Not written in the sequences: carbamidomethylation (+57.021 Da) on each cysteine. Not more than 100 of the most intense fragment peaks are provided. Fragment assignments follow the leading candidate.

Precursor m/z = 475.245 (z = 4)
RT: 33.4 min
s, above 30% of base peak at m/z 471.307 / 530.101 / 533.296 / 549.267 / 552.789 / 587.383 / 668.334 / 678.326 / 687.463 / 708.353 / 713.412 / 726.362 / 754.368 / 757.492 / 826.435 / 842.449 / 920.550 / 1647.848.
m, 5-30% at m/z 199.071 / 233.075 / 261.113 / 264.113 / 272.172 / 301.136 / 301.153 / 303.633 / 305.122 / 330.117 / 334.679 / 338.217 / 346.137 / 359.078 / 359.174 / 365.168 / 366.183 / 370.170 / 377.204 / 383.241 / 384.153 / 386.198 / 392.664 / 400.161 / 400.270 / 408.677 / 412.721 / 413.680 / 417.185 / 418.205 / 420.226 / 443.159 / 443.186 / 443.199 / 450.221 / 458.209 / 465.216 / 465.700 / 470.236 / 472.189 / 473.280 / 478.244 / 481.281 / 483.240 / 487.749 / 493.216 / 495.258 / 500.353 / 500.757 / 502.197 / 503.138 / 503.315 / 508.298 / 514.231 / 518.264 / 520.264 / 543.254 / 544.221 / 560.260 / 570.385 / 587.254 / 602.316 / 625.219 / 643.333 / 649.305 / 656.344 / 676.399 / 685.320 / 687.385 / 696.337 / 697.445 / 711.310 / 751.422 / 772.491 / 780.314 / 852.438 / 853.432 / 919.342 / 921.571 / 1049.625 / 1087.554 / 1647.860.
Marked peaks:
ion	m/z
y2	272.172
b3	301.153
y3-NH3	383.241
y3	400.270
y7-H2O 2+	412.721
y4	471.307
y8 2+	495.258
b5	549.267
b6-H2O	678.326
b6	696.337
y6	713.412
y7	842.449
b15-H2O 2+	853.432
Call: GKDFTFVNFENQAKPR
Match confidence: 99%
Modifications: none
Bonds covered: 9 of 15
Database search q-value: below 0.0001
Source protein: DegP/HtrA-family serine protease (CCNA_02846, A0A0H3CA51)

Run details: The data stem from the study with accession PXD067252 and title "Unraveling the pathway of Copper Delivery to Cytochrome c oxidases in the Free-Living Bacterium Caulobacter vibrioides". Source organism: Caulobacter vibrioides NA1000. Recorded for this sample: strain: NA1000; material: whole cells. Enzymatic digestion was performed using trypsin. MS used: timsTOF Pro.